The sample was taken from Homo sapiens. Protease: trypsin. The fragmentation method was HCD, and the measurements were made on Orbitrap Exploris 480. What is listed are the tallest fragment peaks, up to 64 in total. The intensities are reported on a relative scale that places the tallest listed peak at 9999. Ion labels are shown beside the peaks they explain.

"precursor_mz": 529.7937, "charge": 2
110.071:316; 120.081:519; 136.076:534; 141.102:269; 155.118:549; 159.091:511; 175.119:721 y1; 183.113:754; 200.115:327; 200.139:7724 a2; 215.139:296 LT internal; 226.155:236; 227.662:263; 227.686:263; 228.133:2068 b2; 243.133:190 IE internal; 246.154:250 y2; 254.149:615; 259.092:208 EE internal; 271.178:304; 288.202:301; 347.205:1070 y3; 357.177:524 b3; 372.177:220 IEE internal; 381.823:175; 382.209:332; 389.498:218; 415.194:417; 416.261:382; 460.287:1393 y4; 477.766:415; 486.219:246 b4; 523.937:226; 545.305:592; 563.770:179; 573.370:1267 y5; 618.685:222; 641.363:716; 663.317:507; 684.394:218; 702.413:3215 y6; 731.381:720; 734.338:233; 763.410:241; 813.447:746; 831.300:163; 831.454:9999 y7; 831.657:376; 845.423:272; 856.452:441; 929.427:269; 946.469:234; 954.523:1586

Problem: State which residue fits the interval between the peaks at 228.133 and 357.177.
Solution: A gap of 129.044 fits glutamate (E), residue mass 129.043.

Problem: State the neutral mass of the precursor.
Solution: M = (m/z − 1.00728) × 2 = 1057.573 Da.

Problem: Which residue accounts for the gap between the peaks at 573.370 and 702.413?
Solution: Measured gap 129.043 versus residue mass 129.043: a match to glutamate (E).

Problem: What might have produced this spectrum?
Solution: NIEEILTAR (99%)